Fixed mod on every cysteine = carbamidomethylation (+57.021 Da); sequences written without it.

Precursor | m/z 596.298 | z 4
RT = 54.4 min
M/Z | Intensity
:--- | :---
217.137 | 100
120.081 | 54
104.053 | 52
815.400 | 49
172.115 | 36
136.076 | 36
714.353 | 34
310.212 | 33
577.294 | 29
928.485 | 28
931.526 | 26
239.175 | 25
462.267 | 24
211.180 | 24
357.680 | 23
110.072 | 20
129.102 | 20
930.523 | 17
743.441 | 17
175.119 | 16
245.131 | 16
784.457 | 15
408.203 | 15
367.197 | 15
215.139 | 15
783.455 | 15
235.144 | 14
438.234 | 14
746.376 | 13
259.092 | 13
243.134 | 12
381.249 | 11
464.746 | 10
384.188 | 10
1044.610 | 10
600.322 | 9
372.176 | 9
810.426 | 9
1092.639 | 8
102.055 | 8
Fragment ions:
a2: 217.137
imm(M): 104.053
y7: 815.400
imm(Y): 136.076
y6: 714.353
y5: 577.294
y8: 928.485
y4: 462.267
y6^2+: 357.680
imm(H): 110.072
y1: 175.119
b2: 245.131
y7^2+: 408.203
internal LT: 215.139
y13^2+: 746.376
internal EE: 259.092
internal LE: 243.134
y8^2+: 464.746
y11^2+: 600.322
internal LEE: 372.176
y14^2+: 810.426
imm(E): 102.055
Peptide candidates:
- MLEEIM(+15.99)KYEASILTHDSSIR 95%
Elemental formula: C102H168N26O35S2
Bonds covered: 10 of 19
Protein match: Fibrinogen gamma chain (FGG, P02679)
Position in protein: 115-134
Neutral mass: 2381.163 Da
Residues the ladder does not order: M1-L2, E3-M6, Y8-E9, A10-I12, S17-I19

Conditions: The study's record names Homo sapiens and Mycobacterium tuberculosis H37Rv. Proof-of-concept study testing whether pulmonary tuberculosis can be diagnosed from exhaled breath condensate (EBC) by detecting Mycobacterium tuberculosis lipids, lipoarabinomannan and proteins. Label-free proteomics compared individual EBCs from smear-positive adult TB patients and culture- or smear-positive children with healthy adults, healthy children and adults with bacterial pneumonia, and followed some children during anti-TB treatment. Conditions of this sample: material: exhaled breath condensate; extract: total protein, trypsin digest. The proteins had been digested by trypsin. For these measurements the instrument was Q Exactive HF-X.